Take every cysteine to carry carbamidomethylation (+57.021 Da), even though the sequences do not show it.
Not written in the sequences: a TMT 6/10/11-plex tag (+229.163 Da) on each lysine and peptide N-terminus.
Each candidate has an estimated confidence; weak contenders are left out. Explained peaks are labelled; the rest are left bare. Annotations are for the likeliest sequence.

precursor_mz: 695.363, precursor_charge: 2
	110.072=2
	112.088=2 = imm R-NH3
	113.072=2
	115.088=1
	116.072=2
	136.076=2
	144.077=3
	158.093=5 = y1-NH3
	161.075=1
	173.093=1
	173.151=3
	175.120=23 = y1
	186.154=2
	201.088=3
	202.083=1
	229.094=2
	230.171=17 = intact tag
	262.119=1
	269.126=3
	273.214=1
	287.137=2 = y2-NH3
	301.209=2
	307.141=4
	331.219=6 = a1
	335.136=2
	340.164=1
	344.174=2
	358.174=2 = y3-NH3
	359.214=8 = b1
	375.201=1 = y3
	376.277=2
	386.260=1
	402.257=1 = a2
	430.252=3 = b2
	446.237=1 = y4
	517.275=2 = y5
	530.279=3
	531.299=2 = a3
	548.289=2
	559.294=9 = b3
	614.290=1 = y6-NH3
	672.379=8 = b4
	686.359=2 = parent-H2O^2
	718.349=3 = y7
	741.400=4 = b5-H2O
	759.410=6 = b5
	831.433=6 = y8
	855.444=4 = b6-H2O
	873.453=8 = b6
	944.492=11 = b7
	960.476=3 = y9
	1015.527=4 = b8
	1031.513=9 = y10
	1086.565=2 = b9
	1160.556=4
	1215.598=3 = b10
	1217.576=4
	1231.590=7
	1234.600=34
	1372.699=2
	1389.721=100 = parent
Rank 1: EAELSNAAAER
Reliability: firm
Formula: C54[13C]4H97N16[15N]O22; Monoisotopic mass: 1388.7099 Da; Explained intensity: 72%; Bond coverage: 10 of 10; Protein match: DNA-binding protein HU family (hupB3, Q0K1U9); Neutral mass: 1388.711 Da; Cleavage: one end was not made by the enzyme

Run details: Sample source (organism): Cupriavidus necator H16. Sample details: strain: H16; material: cells. Proteins were proteolysed with trypsin. Source instrument: Q Exactive. Fragment peaks have been charge-reduced to 1+ wherever their charge could be determined.